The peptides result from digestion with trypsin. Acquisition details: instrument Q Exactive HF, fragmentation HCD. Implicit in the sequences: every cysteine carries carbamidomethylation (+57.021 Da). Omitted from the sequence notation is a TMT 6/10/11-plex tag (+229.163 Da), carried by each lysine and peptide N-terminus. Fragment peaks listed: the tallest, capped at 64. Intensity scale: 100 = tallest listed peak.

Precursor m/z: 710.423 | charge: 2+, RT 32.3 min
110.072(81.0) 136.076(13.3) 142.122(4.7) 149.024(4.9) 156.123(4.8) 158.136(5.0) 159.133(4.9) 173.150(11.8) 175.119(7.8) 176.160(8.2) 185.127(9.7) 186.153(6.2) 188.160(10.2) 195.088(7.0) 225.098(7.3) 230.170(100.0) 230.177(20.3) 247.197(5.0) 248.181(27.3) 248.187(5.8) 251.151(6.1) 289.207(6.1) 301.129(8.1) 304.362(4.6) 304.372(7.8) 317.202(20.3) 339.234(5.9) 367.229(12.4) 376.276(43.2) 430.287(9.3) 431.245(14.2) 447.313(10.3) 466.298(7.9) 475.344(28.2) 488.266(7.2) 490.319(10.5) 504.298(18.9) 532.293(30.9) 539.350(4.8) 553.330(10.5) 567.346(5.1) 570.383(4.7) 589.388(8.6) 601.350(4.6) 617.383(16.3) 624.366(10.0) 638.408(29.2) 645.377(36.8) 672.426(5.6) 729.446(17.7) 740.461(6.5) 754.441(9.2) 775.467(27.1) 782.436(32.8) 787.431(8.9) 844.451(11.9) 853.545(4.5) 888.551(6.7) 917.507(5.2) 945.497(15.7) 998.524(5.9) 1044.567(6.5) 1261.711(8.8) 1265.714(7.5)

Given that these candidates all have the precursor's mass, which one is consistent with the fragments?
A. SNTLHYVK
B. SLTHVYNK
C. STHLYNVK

A: SNTLHYVK. Ion types: b and y; matched: 12 for A, 5 for B and 6 for C.

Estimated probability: 99%
Labelled peaks:
  376.276 y1
  475.344 y2
  638.408 y3
  775.467 y4
  888.551 y5
  317.202 b1
  431.245 b2
  532.293 b3
  645.377 b4
  782.436 b5
  945.497 b6
  1044.567 b7
  289.207 a1
  504.298 a3
  617.383 a4
  754.441 a5
  917.507 a6
  251.151 int(LH)
  301.129 int(HY)
  110.072 H immonium
  136.076 Y immonium
  230.170 whole tag